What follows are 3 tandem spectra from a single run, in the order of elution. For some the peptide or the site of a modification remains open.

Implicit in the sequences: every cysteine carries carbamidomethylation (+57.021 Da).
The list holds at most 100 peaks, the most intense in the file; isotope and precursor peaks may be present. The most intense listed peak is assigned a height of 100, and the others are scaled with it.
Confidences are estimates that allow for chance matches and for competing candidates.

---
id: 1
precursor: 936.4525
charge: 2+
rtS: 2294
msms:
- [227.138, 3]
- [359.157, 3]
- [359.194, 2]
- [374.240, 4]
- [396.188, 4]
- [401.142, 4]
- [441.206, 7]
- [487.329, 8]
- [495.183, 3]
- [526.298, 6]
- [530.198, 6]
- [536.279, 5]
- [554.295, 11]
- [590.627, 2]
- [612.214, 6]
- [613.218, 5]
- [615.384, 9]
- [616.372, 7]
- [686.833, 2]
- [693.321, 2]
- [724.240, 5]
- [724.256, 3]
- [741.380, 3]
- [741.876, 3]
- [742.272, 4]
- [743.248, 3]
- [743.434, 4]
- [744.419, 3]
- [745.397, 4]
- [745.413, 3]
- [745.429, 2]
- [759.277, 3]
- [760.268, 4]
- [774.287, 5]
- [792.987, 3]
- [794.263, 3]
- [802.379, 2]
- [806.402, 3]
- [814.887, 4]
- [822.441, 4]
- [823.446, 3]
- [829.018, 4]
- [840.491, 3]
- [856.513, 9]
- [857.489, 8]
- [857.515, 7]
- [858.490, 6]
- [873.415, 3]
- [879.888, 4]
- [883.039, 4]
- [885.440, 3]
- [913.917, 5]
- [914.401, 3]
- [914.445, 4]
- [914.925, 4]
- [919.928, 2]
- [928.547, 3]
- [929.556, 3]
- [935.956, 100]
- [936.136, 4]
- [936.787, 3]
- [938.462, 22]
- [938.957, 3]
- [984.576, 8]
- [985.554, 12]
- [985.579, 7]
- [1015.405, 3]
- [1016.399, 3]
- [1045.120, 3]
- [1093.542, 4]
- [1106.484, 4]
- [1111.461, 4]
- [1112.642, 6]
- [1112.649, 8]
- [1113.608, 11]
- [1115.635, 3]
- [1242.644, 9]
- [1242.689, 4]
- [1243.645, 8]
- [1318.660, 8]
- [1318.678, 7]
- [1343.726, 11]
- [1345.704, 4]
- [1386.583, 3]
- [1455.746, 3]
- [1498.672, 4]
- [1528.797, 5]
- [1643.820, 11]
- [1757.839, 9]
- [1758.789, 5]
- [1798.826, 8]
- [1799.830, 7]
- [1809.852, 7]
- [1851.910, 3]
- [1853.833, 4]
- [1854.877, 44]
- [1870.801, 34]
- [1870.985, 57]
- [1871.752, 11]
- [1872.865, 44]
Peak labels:
| m/z | ion |
|---|---|
| 374.240 | y3 +NIK |
| 487.329 | y4 +L |
| 615.384 | y5 +Q |
| 744.419 | y6 +Q[+0.9840] |
| 928.547 | y8 +AL |
| 985.554 | y9 +G |
| 1113.608 | y10 +Q |
| 1242.689 | y11 +E |
| 1343.726 | y12 +T |
| 1528.797 | y14 +GQ |
| 1757.839 | y16 +DN |
| 401.142 | b4 |
| 759.277 | b7 +QTE |
| 1015.405 | b10 +QGA |
| 1498.672 | b14 |
| 840.491 | y7-NH3 |
| 742.272 | b7-NH3 |
| 1111.461 | b11-NH3 |
| 929.556 | y8 isotope |
| 1016.399 | b10 isotope |
Likeliest peptide: NDNGQTEQGALQ[+0.9840]QLNIK - 0.40 or NDNGQTEQ[+0.9840]GALQQLNIK - 0.25 or NDNGQTEQGALQQ[+0.9840]LNIK - 0.20
Localization is not certain.

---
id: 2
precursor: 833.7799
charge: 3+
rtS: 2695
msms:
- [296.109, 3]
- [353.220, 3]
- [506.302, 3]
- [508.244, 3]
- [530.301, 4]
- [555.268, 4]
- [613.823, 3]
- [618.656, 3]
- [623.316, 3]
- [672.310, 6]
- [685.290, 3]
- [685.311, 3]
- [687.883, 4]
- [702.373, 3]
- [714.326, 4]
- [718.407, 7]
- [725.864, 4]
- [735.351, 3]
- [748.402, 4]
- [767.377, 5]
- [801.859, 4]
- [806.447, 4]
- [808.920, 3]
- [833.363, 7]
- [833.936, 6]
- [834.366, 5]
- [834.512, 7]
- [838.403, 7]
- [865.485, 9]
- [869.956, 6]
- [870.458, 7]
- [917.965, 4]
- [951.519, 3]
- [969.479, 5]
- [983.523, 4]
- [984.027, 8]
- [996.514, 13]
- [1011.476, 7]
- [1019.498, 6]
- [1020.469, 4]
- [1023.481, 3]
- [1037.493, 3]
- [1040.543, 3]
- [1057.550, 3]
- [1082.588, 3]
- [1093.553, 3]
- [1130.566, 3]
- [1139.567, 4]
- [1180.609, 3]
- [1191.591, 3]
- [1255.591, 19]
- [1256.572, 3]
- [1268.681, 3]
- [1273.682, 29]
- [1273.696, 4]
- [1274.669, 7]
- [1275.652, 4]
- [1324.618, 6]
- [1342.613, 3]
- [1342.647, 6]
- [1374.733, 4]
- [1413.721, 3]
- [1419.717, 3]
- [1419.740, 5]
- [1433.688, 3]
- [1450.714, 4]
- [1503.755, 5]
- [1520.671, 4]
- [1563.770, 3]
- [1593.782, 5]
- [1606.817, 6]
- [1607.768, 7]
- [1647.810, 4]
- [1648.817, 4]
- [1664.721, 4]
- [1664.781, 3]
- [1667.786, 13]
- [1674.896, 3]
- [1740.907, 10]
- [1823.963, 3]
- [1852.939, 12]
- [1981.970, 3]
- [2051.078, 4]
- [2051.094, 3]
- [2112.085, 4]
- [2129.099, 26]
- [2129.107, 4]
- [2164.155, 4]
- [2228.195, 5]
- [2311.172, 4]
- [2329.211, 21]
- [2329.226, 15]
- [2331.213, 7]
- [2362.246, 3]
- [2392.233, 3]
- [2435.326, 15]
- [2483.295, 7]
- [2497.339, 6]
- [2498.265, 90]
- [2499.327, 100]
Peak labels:
| m/z | ion |
|---|---|
| 718.407 | y6 |
| 865.485 | y7 +F |
| 613.823 | y10 2+ +M[+15.9949]TI |
| 869.956 | y15 2+ |
| 1852.939 | y16 +N |
| 983.523 | y17 2+ +L |
| 2129.099 | y18 +Y |
| 2329.211 | y20 +SI |
| 1273.682 | b12 |
| 1674.896 | y15-CH4SO |
| 917.965 | y16-H2O 2+ |
| 951.519 | y17-CH4SO 2+ |
| 2112.085 | y18-NH3 |
| 2311.172 | y20-H2O |
| 353.220 | b4-H2O |
| 1503.755 | b14-H2O |
| 808.920 | b15-H2O 2+ |
| 2499.327 | precursor |
| 870.458 | y15 2+ isotope |
| 984.027 | y17 2+ isotope |
Likeliest peptide: AVSIYLNPTKDAM[+15.9949]TIFSKQ[+0.9840]NLK - 0.35 or AVSIYLNPTKDAM[+15.9949]TIFSKQN[+0.9840]LK - 0.15
Localization is not certain.

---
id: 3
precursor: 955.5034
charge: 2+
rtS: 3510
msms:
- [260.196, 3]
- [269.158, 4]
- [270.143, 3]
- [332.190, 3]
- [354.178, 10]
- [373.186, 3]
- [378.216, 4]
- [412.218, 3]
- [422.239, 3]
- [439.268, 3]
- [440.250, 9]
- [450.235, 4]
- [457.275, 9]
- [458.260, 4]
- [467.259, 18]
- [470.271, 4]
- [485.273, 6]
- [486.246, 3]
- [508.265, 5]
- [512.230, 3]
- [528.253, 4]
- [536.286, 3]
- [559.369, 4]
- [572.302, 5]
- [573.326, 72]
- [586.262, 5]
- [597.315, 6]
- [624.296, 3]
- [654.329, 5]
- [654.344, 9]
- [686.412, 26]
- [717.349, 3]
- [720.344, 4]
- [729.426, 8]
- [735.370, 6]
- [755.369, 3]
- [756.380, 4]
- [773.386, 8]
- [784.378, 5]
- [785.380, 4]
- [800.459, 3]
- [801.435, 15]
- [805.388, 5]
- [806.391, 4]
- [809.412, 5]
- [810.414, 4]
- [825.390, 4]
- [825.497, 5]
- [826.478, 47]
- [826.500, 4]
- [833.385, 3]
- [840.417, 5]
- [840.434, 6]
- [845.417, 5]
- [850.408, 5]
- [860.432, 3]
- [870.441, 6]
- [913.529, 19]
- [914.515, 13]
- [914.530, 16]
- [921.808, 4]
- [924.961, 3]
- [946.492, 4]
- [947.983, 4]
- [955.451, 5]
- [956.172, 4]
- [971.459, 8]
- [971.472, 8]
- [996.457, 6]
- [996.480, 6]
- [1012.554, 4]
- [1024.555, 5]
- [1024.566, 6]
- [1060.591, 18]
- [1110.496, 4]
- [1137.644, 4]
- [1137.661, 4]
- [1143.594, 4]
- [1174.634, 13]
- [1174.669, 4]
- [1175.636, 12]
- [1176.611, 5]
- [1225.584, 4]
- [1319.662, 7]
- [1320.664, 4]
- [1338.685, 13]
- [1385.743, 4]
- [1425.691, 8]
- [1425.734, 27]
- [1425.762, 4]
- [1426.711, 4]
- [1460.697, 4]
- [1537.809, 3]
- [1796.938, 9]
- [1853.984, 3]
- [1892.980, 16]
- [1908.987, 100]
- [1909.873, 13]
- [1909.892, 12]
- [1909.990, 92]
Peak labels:
| m/z | ion |
|---|---|
| 260.196 | y2 +IK |
| 573.326 | y5 +PSE |
| 686.412 | y6 +L |
| 801.435 | y7 +N[+0.9840] |
| 914.515 | y8 +L |
| 1338.685 | y11 +YNF |
| 1425.734 | y12 +S |
| 870.441 | y15 2+ +NSI |
| 485.273 | b5 |
| 572.302 | b6 +S |
| 735.370 | b7 +Y |
| 996.480 | b9 +NF |
| 458.260 | y4-H2O |
| 354.178 | b4-H2O |
| 467.259 | b5-H2O |
| 717.349 | b7-H2O |
| 1319.662 | b12-H2O |
| 457.275 | a5 |
| 946.492 | precursor-H2O 2+ |
| 1909.990 | precursor |
| 1320.664 | b12-H2O isotope |
Likeliest peptide: GINSISYNFLN[+0.9840]LPSEIK - 0.80 or GINSISYN[+0.9840]FLNLPSEIK - 0.15
Localization is not certain.

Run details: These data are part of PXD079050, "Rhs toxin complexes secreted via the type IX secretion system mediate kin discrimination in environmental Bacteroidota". The specimen is from Chryseobacterium nematophagum. The sample: material: culture supernatant (secreted proteins); genotype: wild type; time: overnight culture; extract: TCA precipitation. Peptides were generated by digestion with trypsin. MS used: timsTOF HT.